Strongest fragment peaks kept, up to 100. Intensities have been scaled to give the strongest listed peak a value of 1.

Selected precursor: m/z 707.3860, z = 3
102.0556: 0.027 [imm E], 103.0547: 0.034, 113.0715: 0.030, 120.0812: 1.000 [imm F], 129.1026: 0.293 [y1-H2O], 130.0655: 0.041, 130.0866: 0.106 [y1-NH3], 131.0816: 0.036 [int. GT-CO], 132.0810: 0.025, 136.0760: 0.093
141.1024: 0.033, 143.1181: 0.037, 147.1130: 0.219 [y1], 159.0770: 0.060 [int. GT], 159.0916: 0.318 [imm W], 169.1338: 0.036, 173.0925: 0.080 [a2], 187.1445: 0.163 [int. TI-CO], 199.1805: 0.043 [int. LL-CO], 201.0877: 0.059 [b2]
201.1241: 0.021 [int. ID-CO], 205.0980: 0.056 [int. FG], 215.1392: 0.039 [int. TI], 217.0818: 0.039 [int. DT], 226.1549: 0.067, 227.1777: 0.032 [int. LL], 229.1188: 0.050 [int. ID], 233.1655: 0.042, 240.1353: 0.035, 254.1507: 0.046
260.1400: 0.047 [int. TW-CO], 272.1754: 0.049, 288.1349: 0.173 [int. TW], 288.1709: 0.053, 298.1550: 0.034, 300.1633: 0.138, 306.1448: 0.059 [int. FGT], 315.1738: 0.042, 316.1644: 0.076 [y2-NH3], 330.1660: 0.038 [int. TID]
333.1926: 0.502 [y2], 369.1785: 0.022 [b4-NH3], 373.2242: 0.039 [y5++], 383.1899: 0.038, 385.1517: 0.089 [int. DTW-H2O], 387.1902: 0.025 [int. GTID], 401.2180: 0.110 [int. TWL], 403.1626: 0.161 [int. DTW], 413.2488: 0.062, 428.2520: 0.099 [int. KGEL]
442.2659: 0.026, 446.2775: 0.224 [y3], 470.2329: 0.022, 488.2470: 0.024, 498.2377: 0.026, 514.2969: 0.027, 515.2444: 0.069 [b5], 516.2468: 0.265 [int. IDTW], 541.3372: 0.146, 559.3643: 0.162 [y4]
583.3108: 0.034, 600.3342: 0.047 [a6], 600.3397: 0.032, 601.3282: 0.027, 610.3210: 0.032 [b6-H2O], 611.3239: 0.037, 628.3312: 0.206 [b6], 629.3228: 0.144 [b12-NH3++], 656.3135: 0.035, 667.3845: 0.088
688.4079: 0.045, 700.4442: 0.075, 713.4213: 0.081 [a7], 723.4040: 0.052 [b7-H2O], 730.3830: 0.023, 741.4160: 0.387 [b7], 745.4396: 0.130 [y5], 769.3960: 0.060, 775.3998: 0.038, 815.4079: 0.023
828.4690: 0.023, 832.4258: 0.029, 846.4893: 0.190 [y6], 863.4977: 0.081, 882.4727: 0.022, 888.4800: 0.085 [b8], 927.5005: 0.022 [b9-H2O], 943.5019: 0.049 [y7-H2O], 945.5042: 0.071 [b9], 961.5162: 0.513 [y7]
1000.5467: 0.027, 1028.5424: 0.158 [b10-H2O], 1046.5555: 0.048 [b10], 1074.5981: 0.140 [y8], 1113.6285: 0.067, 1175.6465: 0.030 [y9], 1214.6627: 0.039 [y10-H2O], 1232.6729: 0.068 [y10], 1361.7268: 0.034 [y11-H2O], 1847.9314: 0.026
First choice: AEKGELLFGTIDTWLIWK (almost certain, 99%)
Modifications: none
Molecular formula: C102H154N22O27
Calculated mass: 2119.1354 Da
Explained intensity: 79%
Bond coverage: 14 of 17
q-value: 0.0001
Protein's organism: Bacillus subtilis

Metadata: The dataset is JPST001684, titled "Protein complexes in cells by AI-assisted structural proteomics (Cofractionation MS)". Taxonomy: Bacillus subtilis subsp. subtilis str. 168. Sample conditions: strain: 168. Digestion protease: trypsin. Data acquired on Q Exactive.